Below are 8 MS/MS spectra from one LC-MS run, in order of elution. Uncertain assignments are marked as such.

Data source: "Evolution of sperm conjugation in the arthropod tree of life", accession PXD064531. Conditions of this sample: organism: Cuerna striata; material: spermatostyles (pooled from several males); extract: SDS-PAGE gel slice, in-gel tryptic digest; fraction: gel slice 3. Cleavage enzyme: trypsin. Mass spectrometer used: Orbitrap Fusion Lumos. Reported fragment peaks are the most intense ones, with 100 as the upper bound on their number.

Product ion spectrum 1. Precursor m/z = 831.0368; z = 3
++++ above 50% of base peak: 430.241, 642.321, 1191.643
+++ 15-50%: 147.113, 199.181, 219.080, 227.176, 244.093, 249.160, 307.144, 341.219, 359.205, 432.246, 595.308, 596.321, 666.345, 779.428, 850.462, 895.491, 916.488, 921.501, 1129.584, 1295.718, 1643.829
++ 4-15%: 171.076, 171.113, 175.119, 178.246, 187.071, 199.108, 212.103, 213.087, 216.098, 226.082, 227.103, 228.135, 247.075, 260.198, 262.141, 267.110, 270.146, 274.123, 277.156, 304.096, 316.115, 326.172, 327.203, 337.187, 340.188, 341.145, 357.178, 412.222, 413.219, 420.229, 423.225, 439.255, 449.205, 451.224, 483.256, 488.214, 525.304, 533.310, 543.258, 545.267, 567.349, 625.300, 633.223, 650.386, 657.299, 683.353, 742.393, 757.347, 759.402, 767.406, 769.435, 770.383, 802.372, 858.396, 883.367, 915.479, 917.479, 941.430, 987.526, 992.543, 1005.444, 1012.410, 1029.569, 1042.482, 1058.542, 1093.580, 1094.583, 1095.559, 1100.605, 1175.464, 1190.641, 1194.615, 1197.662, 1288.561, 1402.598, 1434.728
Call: YIANPNEFYTLC[Carbamidomethyl]M[Oxidation]TDPDAPSR (near certain, 99%)
Formula: C108H159N27O37S2; Observed mass: 2490.089 Da
Labelled peaks:
m/z 175.12: y1
m/z 359.21: y3
m/z 430.24: y4
m/z 545.27: y5
m/z 642.32: y6
m/z 757.35: y7
m/z 858.40: y8
m/z 1005.44: y9
m/z 277.16: b2
m/z 802.37: b7
m/z 413.22: y4-NH3
m/z 625.30: y6-NH3
m/z 941.43: y9-CH4SO
m/z 249.16: a2
m/z 341.15: internal-PNE
m/z 488.21: internal-PNEF
Looks chimeric with: DMGEEAIHEYLNIK [z=2] - y1 147.11, b2 247.08, y2 260.20, b3 304.10, b6 633.22, y5 650.39, y6 779.43, b8 883.37, y7 916.49, b9 1012.41, y8 1029.57, y9 1100.61, b10 1175.46, b11 1288.56, b12 1402.60

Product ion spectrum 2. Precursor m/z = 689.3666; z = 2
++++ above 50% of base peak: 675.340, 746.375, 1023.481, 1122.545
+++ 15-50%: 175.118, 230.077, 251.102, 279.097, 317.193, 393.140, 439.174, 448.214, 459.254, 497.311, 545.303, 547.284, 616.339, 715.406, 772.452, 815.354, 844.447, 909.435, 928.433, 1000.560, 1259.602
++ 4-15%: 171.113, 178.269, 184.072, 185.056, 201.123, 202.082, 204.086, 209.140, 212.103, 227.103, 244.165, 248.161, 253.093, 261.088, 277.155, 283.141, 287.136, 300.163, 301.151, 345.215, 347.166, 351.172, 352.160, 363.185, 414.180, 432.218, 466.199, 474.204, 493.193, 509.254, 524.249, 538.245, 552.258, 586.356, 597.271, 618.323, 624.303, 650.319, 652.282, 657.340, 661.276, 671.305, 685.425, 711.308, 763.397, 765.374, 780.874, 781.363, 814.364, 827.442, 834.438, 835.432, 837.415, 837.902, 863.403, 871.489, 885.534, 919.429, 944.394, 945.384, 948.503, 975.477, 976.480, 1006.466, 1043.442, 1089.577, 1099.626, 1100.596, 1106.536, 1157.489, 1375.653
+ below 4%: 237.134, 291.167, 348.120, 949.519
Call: DYVDISVAVATPK (very likely, 90%)
Formula: C62H100N14O21; Protein match: Dihydrolipoyllysine-residue succinyltransferase component of 2-oxoglutarate dehydrogenase complex, mitochondrial (g.42201, A0A1B6GT63); Observed mass: 1376.719 Da
Labelled peaks:
m/z 244.17: y2
m/z 345.22: y3
m/z 586.36: y6
m/z 685.43: y7
m/z 772.45: y8
m/z 885.53: y9
m/z 1000.56: y10
m/z 1099.63: y11
m/z 279.10: b2
m/z 493.19: b4
m/z 863.40: b8
m/z 497.31: y5-H2O
m/z 261.09: b2-H2O
m/z 251.10: a2
Looks chimeric with: NDYIWDHVNYAGAVTGDR [z=3] - y1 175.12, b2 230.08, y3 347.17, b3 393.14, y4 448.21, y5 547.28, y6 618.32, y7 675.34, y8 746.38, y9 909.44, b7 944.39, y10 1023.48, y11 1122.55

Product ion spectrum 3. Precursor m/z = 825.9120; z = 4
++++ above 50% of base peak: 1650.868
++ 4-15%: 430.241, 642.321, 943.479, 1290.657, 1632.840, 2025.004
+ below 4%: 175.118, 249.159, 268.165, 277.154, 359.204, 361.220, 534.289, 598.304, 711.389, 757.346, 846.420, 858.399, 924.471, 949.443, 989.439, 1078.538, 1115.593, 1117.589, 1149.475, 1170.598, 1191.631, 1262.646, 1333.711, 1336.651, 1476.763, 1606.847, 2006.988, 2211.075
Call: VSYSTGPIVWGEPGTNGQHAFYQLIHQGTR (very likely, 90%)
Formula: C149H218N42O44; Protein match: Glucose-6-phosphate isomerase (g.34573, A0A1B6EI91); Observed mass: 3299.619 Da
Labelled peaks:
m/z 175.12: y1
m/z 598.30: y5
m/z 711.39: y6
m/z 1115.59: y9
m/z 1333.71: y11
m/z 2025.00: y18
m/z 2211.08: y20
m/z 2006.99: y18-H2O
Looks chimeric with: YIANPNEFYTLC[Carbamidomethyl]MTDPDAPSR [z=3] - b2 277.15, y3 359.20, y4 430.24, y6 642.32, y7 757.35, y8 858.40, b8 949.44, y9 989.44

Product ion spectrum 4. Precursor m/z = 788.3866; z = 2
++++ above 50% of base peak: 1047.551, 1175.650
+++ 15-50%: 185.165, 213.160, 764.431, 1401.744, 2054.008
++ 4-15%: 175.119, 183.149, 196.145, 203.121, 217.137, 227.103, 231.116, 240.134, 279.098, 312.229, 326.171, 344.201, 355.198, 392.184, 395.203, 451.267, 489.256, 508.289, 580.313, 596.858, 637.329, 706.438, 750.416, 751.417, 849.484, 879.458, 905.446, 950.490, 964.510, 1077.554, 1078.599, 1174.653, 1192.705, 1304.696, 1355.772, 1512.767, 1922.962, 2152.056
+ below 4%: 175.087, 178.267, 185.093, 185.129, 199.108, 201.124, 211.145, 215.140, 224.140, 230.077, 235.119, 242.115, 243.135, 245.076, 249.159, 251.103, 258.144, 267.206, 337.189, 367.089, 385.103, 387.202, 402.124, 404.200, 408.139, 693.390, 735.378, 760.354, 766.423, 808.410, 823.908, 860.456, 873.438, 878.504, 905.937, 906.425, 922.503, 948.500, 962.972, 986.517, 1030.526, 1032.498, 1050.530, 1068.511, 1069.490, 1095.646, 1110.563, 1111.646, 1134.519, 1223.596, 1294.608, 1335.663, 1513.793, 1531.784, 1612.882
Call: GDNDPIDVLEIGYR (very likely, 90%)
Formula: C68H106N18O25; Protein match: Inorganic pyrophosphatase (g.23626, A0A1B6EPR7); Observed mass: 1574.759 Da
Labelled peaks:
m/z 175.12: y1
m/z 395.20: y3
m/z 508.29: y4
m/z 637.33: y5
m/z 750.42: y6
m/z 849.48: y7
m/z 964.51: y8
m/z 1174.65: y10
m/z 402.12: b4
m/z 385.10: b4-NH3
Looks chimeric with: VLVMLYDEPEKPADALEYIR [z=3] - b2 213.16, b3 312.23, y3 451.27, y4 580.31, y5 693.39, y6 764.43, y7 879.46, y8 950.49, y9 1047.55, y12 1401.74, y18 2152.06

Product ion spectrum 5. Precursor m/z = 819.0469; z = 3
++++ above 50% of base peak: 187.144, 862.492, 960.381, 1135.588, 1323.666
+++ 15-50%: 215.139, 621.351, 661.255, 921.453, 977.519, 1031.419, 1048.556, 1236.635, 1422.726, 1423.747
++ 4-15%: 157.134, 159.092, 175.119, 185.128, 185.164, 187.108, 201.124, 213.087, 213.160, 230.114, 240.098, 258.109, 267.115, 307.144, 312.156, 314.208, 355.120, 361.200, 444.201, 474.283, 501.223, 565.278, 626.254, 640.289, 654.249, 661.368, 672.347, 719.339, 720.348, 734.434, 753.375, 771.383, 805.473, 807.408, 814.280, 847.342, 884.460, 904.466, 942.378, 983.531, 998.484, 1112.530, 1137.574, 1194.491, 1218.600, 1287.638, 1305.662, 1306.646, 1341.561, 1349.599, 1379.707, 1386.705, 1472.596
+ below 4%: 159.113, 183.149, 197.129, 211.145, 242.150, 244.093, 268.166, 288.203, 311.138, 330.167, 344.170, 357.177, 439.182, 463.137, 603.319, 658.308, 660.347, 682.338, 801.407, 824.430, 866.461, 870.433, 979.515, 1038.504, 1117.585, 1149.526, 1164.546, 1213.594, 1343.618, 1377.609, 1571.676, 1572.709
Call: IAEQETVLVMFYAP[Oxidation]WC[Carbamidomethyl]GHC[Carbamidomethyl]K (toss-up, 55%); else IAEQETVLVMFYAPW[Oxidation]C[Carbamidomethyl]GHC[Carbamidomethyl]K (toss-up, 45%)
Same sequence; the site is what is uncertain.
Protein match: Protein disulfide-isomerase (g.28161, A0A1B6EMG6); Observed mass: 2454.119 Da
Labelled peaks (best match):
m/z 307.14: y2
m/z 444.20: y3
m/z 501.22: y4
m/z 661.26: y5
m/z 847.34: y6
m/z 960.38: y7
m/z 1031.42: y8
m/z 1194.49: y9
m/z 1341.56: y10
m/z 1472.60: y11
m/z 1571.68: y12
m/z 185.13: b2
m/z 771.38: b7
m/z 884.46: b8
m/z 983.53: b9
m/z 753.38: b7-H2O
m/z 866.46: b8-H2O
m/z 157.13: a2
m/z 312.16: internal-ETV-H2O
m/z 330.17: internal-ETV
m/z 355.12: internal-C[Carbamidomethyl]GH
m/z 654.25: internal-P[Oxidation]WC[Carbamidomethyl]GH
m/z 814.28: internal-P[Oxidation]WC[Carbamidomethyl]GHC[Carbamidomethyl]
m/z 159.09: imm. W
Looks chimeric with: TIVSTSADGAIFLWR [z=2] - y1 175.12, b2 215.14, b3 314.21, y2 361.20, y3 474.28, y4 621.35, y5 734.43, y6 805.47, y7 862.49, y8 977.52, y9 1048.56, y10 1135.59, y11 1236.64, y12 1323.67

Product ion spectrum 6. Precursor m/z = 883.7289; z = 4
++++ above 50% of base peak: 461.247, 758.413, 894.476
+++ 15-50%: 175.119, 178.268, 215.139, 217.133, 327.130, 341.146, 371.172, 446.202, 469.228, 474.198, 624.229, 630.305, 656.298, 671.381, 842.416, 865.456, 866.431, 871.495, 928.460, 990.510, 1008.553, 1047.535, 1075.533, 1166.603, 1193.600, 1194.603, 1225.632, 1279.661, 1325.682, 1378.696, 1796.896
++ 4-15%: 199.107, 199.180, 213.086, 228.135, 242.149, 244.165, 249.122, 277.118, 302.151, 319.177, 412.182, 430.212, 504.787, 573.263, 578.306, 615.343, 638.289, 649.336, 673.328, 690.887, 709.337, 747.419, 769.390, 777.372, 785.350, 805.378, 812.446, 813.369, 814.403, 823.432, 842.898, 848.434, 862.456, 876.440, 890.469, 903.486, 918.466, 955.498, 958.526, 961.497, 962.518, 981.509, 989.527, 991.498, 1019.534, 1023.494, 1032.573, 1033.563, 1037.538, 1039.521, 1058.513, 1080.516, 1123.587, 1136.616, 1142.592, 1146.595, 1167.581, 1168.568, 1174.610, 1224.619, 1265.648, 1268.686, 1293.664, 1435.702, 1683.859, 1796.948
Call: ELPHLGSIQNAHVLLLLGDSVTTDHISPAGSIAR (very likely, 90%)
Formula: C155H255N45O49; Observed mass: 3530.886 Da
Labelled peaks:
m/z 175.12: y1
m/z 671.38: y7
m/z 758.41: y8
m/z 871.50: y9
m/z 1008.55: y10
m/z 504.79: y10(2+)
m/z 1123.59: y11
m/z 1224.62: y12
m/z 1325.68: y13
m/z 842.42: y17(2+)
m/z 1796.90: y18
m/z 955.50: y19(2+)
m/z 962.52: y28(3+)
m/z 981.51: y29(3+)
m/z 649.34: b12(2+)
m/z 1142.59: b11-H2O
m/z 1279.66: b12-H2O
m/z 1378.70: b13-H2O
m/z 215.14: a2
m/z 1225.63: y12+i

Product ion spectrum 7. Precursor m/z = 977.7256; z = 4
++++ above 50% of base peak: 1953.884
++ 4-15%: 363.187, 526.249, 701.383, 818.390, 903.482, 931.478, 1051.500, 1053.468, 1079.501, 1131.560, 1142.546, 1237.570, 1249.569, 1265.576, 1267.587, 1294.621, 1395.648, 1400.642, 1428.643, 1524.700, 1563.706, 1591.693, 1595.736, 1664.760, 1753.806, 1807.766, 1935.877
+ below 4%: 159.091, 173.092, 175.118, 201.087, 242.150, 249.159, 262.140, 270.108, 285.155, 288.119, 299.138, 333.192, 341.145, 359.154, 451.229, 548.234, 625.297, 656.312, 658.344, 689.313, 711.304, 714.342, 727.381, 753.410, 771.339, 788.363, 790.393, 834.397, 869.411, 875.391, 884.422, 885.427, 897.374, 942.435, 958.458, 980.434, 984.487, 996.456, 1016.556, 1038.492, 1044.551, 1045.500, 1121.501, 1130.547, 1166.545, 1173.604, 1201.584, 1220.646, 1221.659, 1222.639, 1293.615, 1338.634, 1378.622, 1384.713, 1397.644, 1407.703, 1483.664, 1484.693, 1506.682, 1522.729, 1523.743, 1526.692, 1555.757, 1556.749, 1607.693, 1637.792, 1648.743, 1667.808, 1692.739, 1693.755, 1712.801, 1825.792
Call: RPFGISC[Carbamidomethyl]LIAGFDYDGKPHLYQTEPSGIYYEWK (very likely, 90%)
Formula: C183H259N43O51S; Protein match: Proteasome subunit alpha type (g.10884, A0A1B6FYM9); Observed mass: 3906.873 Da
Labelled peaks:
m/z 333.19: y2
m/z 625.30: y4
m/z 788.36: y5
m/z 451.23: y6(2+)
m/z 958.46: y7
m/z 1045.50: y8
m/z 1142.55: y9
m/z 1237.57: y20(2+)
m/z 818.39: b7
m/z 931.48: b8
m/z 1044.55: b9
m/z 1712.80: b15
m/z 885.43: b16(2+)
m/z 771.34: y5-NH3
m/z 884.42: y6-NH3
m/z 1483.66: y12-NH3
m/z 790.39: b14-H2O(2+)
m/z 903.48: a8
m/z 159.09: imm. W

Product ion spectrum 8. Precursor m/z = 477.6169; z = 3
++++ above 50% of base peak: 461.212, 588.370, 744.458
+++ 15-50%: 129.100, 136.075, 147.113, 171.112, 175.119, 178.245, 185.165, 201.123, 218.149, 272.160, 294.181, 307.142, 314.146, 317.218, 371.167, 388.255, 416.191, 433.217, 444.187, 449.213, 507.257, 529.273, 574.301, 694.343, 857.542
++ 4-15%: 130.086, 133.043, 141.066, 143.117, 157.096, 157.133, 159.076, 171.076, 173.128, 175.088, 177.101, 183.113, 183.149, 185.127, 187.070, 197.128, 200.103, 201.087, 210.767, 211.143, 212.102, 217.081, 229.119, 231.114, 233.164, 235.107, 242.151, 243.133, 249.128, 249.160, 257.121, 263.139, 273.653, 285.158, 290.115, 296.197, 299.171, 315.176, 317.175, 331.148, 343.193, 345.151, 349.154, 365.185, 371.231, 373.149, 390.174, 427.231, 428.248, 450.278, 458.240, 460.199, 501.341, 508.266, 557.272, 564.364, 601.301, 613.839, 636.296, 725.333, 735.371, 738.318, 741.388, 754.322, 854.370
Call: FGANAILGVSLAVAK (near certain, 99%)
Formula: C66H111N17O18; Protein match: Enolase (g.32430, A0A1B6FWI2); Observed mass: 1429.829 Da
Labelled peaks:
m/z 147.11: y1
m/z 218.15: y2
m/z 317.22: y3
m/z 388.26: y4
m/z 501.34: y5
m/z 588.37: y6
m/z 744.46: y8
m/z 857.54: y9
m/z 390.17: b4
m/z 461.21: b5
m/z 574.30: b6
m/z 129.10: y1-H2O
m/z 130.09: y1-NH3
m/z 201.12: y2-NH3
m/z 371.23: y4-NH3
m/z 373.15: b4-NH3
m/z 444.19: b5-NH3
m/z 557.27: b6-NH3
m/z 177.10: a2
m/z 433.22: a5
m/z 242.15: internal-AVA
m/z 272.16: internal-SLA
m/z 299.17: internal-NAI
m/z 314.15: internal-GANA